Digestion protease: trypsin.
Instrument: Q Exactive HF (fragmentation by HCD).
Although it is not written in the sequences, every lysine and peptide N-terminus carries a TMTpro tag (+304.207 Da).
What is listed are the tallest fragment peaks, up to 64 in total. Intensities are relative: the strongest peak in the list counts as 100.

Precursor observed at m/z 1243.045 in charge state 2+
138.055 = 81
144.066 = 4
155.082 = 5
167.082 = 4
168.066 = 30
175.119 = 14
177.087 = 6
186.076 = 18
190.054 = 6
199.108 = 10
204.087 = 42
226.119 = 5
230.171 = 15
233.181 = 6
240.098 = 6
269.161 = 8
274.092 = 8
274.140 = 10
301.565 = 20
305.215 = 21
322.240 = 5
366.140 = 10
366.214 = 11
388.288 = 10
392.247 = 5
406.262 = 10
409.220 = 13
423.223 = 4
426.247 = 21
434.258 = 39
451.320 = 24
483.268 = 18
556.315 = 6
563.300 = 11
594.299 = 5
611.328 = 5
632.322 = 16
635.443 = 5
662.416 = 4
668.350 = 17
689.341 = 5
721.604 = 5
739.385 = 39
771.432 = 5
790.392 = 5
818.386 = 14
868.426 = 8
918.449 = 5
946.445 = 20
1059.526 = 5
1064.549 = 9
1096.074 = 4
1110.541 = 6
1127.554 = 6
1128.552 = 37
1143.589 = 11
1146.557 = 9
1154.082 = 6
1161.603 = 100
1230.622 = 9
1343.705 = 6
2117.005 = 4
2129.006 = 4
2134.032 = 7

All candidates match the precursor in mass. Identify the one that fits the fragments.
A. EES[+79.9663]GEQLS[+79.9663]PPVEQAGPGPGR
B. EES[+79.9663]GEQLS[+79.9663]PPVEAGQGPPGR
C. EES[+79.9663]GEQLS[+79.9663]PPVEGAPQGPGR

Best fit: B
Matching the b and y ions to the spectrum gives 9 for A, 11 for B and 8 for C.

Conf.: 0.90
Labelled peaks: 1161.603 is y12, 434.258 is b1, 739.385 is y8, 305.215 is whole tag, 426.247 is y4, 946.445 is b6-H3PO4, 483.268 is y5, 668.350 is y7, 632.322 is b3-H3PO4, 818.386 is b5-H3PO4, 175.119 is y1, 409.220 is y4-NH3, 563.300 is b2, 1143.589 is y12-H2O, 406.262 is a1, 1064.549 is y11, 1230.622 is y13-H3PO4, 868.426 is y9, 1343.705 is y14-H3PO4, 594.299 is y6-NH3, 689.341 is b4-H3PO4, 611.328 is y6, 155.082 is internal GP, 1059.526 is b7-H3PO4, 423.223 is internal PPVE